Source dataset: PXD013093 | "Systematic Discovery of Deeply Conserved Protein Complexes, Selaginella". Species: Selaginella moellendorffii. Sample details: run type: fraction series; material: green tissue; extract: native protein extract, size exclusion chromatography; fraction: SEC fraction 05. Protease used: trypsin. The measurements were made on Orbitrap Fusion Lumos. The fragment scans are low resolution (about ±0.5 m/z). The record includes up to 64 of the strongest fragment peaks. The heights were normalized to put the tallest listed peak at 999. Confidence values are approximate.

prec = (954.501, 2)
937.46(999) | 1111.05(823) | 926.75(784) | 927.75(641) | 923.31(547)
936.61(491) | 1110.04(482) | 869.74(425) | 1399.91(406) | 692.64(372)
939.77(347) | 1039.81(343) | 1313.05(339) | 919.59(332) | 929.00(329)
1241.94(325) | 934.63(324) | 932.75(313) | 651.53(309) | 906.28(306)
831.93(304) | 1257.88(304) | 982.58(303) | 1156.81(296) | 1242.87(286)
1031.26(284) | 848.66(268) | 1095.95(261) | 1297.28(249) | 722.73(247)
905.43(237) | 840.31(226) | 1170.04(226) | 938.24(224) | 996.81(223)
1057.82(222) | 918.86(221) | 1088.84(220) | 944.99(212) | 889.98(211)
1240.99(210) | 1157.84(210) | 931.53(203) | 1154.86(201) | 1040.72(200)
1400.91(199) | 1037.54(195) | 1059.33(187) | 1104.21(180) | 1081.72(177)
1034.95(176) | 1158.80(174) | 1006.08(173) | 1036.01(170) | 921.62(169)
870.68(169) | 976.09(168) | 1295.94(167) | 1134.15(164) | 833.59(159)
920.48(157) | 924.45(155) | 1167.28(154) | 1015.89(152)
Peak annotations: y5 = 651.53 | y6 = 722.73 | y7 = 869.74 | y8 = 926.75 | y9 = 1039.81 | y10 = 1154.86 | y11 = 1241.94 | y12 = 1313.05 | y13 = 1399.91 | y15^2 = 831.93 | b9 = 982.58 | b12 = 1257.88 | y12-17 = 1295.94 | y7 isotope = 870.68 | y9 isotope = 1040.72 | y11 isotope = 1242.87 | y13 isotope = 1400.91
Likeliest peptide: FVYVSASDLGFASYILR
How sure: firm
Close rivals: none in contention
Molecular formula: C91H134N20O25 | Calculated mass: 1906.9829 Da | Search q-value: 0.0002 | Neutral mass: 1906.987 Da